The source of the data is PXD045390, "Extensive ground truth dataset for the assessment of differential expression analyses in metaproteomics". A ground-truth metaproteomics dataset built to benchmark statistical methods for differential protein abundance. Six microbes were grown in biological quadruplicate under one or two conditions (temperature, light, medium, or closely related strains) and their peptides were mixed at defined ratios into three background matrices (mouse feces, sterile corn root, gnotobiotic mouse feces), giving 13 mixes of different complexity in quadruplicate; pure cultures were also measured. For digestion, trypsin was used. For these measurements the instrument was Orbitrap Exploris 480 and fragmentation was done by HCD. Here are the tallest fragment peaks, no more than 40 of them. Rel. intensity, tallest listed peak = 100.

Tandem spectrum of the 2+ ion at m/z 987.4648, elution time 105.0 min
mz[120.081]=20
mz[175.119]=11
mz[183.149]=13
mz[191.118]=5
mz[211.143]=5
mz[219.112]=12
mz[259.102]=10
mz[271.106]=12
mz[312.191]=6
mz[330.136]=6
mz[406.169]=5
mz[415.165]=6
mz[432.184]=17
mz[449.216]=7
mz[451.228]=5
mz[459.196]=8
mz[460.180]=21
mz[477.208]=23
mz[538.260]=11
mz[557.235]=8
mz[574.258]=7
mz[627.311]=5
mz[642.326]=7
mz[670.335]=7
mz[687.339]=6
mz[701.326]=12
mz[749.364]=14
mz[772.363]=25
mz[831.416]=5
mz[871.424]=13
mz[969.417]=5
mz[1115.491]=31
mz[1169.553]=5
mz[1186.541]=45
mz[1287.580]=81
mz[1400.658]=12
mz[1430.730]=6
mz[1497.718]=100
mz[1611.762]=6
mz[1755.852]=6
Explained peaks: 120.081: imm(F), 175.119: y1, 183.149: internal-PI-28, 191.118: a2, 211.143: internal-PI, 219.112: b2, 259.102: internal-SGN, 312.191: internal-PIT, 449.216: a5, 451.228: y3, 459.196: b5-18, 460.180: b5-17, 477.208: b5, 538.260: y4, 557.235: b6-17, 574.258: b6, 687.339: b7, 701.326: y5, 749.364: y13^2, 772.363: y6, 871.424: y7, 969.417: y8-17, 1115.491: y9, 1186.541: y10, 1287.580: y11, 1400.658: y12, 1497.718: y13, 1611.762: y14
Likeliest peptide: FASGNPITAEDVAYSFER (near certain, 99%)
Modified residues: none
Elemental formula: C88H128N22O30
Precursor mass error: -0.8 ppm
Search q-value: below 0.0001